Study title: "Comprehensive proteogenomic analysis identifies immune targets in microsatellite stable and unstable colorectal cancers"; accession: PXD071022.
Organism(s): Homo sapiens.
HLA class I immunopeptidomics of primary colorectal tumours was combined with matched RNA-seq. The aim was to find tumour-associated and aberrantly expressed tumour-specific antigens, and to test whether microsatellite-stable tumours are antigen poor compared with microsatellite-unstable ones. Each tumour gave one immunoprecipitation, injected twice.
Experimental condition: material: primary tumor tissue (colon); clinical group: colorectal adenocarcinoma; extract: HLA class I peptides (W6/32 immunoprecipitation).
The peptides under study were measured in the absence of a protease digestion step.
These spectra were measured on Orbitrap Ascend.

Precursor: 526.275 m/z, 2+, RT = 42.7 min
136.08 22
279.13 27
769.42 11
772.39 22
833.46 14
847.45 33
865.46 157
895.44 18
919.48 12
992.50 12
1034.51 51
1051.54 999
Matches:
1) RSAAYAARW (0.90)
Elemental formula: C47H70N16O12
Observed mass: 1050.535 Da
Stretches of unproven order: S2-R8
Labelled peaks:
136.08 22 immonium Y
279.13 27 ?
769.42 11 ?
772.39 22 ?
833.46 14 ?
847.45 33 b8+
865.46 157 ?
895.44 18 y8+
919.48 12 ?
992.50 12 ?
1034.51 51 ?
1051.54 999 precursor+